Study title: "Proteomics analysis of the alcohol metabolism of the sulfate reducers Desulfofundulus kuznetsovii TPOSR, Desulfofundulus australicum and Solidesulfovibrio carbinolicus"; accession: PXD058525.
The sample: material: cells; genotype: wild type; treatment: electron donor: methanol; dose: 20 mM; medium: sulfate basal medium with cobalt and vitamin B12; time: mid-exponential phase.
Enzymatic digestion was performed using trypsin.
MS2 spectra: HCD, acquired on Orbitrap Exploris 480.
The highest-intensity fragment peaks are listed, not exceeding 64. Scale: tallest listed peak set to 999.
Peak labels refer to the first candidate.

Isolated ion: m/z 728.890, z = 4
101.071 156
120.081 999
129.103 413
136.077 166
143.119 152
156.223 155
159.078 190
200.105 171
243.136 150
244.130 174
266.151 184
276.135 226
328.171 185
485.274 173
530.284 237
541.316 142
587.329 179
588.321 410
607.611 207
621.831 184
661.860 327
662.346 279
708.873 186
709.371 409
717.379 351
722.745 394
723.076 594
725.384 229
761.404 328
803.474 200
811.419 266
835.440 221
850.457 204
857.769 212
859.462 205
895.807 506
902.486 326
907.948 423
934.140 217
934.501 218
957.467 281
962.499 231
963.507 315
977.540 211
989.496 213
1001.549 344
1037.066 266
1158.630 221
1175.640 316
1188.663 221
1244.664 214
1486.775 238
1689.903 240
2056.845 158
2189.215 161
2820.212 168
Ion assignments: 803.474: y7; 1175.640: y11; 588.321: y11^2+; 661.860: y12^2+ +F; 761.404: y14^2+ +AQ; 962.499: y18^2+; 857.769: y23^3+; 989.496: b8; 587.329: b10^2+ +LA; 1244.664: b11 +A; 129.103: y1-H2O; 1158.630: y11-NH3; 717.379: y13-NH3^2+; 101.071: imm. Q; 120.081: imm. F; 136.077: imm. Y
ID: LDLAQYRELAAFAQFGSDLDKATQLK - 90%
PTMs: none
Chemical formula: C131H206N34O41
Theoretical neutral mass: 2911.5080 Da
Share of listed intensity explained: 33%
Bonds covered: 8 of 25
Protein match: ATP synthase subunit alpha (atpA, A0A4P6HP40)
Precursor neutral mass: 2911.531 Da